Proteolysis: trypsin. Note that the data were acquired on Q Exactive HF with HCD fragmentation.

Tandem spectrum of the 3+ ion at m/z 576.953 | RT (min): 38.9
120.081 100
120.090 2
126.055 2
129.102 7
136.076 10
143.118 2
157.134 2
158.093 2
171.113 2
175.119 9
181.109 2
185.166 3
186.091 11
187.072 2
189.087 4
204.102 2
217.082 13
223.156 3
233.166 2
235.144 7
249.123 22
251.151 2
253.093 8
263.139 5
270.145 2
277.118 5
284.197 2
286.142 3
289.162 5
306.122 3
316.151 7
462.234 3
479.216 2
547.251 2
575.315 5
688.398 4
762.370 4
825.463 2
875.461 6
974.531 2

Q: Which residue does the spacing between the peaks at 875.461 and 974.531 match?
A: That is a gap of 99.070, so it matches valine (V) (residue mass 99.068).

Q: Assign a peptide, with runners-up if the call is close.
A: FESEVYVLSKEEGGR
Posterior probability: 0.99

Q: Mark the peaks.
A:
175.119 → y1
289.162 → y3
547.251 → y5
762.370 → y7
875.461 → y8
974.531 → y9
277.118 → b2
158.093 → y1-NH3
249.123 → a2
187.072 → int EG
189.087 → int ES-CO
217.082 → int ES
235.144 → int VY-CO
263.139 → int VY
316.151 → int SEV
479.216 → int SEVY
120.081 → Imm-F
136.076 → Imm-Y
Further peaks fit a co-eluting peptide: HDAVLAAGGLHIIGTER, charge 3, m/z 577.32; its peaks: b2 253.093, y4 462.234, y5 575.315, y6 688.398, y7 825.463